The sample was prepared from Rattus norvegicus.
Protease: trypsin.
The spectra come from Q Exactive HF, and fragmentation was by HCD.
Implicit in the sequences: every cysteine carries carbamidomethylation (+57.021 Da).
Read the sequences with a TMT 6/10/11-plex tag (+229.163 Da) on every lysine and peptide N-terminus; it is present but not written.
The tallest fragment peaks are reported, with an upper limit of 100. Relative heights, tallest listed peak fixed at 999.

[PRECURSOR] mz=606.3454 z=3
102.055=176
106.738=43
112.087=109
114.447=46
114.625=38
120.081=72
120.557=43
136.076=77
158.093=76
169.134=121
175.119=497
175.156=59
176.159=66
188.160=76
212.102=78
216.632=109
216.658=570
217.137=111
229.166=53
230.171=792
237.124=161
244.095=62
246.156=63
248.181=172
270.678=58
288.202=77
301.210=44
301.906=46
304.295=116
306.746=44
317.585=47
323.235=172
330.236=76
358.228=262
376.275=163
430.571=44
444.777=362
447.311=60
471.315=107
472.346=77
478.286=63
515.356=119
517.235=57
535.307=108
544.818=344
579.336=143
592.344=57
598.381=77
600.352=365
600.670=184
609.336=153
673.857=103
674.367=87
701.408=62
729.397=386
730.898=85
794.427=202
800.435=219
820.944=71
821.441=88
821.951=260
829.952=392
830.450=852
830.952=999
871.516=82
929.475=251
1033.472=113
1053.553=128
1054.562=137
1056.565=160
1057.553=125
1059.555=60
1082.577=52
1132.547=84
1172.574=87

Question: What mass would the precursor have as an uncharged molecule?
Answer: The value is 1816.014 Da, the product of (m/z − 1.00728) and 3.

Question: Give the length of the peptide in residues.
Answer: Peptide length = 11 residues.

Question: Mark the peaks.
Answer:
175.119 y1
323.235 y3++
444.777 y5++
544.818 y7++
609.336 y8++
673.857 y9++
358.228 b1
471.315 b2
600.352 b3
729.397 b4
800.435 b5
929.475 b6
1172.574 b8
821.951 b10++
158.093 y1-NH3
515.356 y2-NH3
871.516 y5-NH3
330.236 a1
701.408 a4
600.670 prec-NH3+++
102.055 imm(E)
112.087 imm(R-NH3)
230.171 intact tag

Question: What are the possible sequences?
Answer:
1) QLEEAENELKR: 99%

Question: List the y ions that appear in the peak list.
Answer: y1, y3, y5, y7, y8 and y9.

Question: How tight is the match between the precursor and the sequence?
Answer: By calculation the m/z is 606.3438, which means an error of +2.6 ppm.

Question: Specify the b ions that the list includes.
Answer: b1, b2, b3, b4, b5, b6, b8 and b10.